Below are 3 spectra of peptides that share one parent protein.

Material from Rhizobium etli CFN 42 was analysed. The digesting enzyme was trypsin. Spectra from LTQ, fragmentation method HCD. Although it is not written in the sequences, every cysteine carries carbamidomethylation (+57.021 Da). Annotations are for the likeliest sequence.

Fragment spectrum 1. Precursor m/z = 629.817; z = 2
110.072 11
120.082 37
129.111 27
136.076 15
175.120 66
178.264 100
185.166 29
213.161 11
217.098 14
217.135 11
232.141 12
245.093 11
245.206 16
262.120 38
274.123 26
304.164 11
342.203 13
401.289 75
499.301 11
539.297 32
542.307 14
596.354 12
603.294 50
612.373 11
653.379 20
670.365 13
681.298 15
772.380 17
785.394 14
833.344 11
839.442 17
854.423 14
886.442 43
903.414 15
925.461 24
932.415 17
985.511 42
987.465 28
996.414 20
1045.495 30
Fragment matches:
175.120  y1 +R
232.141  y2 +G
542.307  y6
670.365  y7 +Q
785.394  y8 +D
886.442  y9 +T
985.511  y10 +V
274.123  b2 +IC
Proposed peptide: ICVTDQGPGVGR (confidence 0.99)

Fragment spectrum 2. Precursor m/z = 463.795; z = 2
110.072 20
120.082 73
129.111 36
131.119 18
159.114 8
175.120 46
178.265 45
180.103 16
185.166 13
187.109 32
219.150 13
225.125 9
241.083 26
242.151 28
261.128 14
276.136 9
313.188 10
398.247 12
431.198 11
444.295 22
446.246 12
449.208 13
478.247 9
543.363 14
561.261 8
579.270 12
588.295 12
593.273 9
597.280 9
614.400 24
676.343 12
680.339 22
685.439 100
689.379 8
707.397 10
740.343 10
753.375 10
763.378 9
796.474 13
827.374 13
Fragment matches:
175.120  y1 +R
444.295  y4 +GVL
543.363  y5 +V
614.400  y6 +A
685.439  y7 +A
242.151  b2 +LQ
313.188  b3 +A
796.474  y8-17
225.125  b2-17
Proposed peptide: LQAAVGVLR (confidence 0.99)

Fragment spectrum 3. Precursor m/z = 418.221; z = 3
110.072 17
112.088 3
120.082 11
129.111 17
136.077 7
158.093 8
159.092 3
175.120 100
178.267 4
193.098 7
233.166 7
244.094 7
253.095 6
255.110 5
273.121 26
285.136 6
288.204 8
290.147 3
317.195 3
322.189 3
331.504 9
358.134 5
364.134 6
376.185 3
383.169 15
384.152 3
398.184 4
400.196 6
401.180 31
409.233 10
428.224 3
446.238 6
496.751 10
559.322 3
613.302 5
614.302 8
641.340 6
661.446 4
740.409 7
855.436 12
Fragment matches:
175.120  y1 +R
288.204  y2 +L
641.340  y5 +SHE
740.409  y6 +V
855.436  y7 +D
428.224  y7(2+)
496.751  y8(2+) +H
331.504  y8(3+)
158.093  y1-17
233.166  a2
253.095  int(HD)
285.136  int(FH)
110.072  Imm-H
112.088  Imm-R-17
120.082  Imm-F
Proposed peptide: LFHDVSHELR (confidence 0.99)

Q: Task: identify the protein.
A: histidine kinase (RHE_PC00058, Q2K1A1).

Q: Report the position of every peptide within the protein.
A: LFHDVSHELR (206-215), LQAAVGVLR (221-229), ICVTDQGPGVGR (350-361).

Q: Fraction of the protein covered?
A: Covered residues: 31/431 (7%).